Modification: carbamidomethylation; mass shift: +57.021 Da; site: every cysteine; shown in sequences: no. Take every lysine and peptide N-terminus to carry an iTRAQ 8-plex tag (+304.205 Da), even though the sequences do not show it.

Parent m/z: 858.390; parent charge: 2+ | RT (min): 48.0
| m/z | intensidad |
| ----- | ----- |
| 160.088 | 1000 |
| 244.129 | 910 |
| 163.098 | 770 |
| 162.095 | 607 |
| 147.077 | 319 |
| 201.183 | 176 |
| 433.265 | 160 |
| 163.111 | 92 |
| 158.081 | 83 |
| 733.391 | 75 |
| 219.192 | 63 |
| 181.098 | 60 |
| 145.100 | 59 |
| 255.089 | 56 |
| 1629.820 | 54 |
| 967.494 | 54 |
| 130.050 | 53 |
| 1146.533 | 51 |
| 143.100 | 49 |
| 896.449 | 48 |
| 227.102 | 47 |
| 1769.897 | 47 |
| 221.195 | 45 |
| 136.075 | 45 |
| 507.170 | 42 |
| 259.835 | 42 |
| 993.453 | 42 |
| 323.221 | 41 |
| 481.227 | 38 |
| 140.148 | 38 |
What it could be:
1. QWNYACM[Oxidation]PTPQ: more likely than not, 80%
2. QWNYACMP[Oxidation]TPQ: less likely, 15%
The doubt is over which residue is modified.
Taxon: Homo sapiens
Precursor neutral mass: 1714.765 Da
Peak annotations, assuming the first:
130.050 y1-17
136.075 immonium Y
147.077 y1
227.102 y2-17
244.129 y2
433.265 b1
733.391 b3
896.449 b4
967.494 b5

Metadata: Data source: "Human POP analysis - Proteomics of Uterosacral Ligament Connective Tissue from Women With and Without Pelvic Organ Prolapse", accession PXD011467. Sample: Homo sapiens. Sample details: material: uterosacral ligament connective tissue. Proteins were subjected to digestion with trypsin. The instrument used was Q Exactive.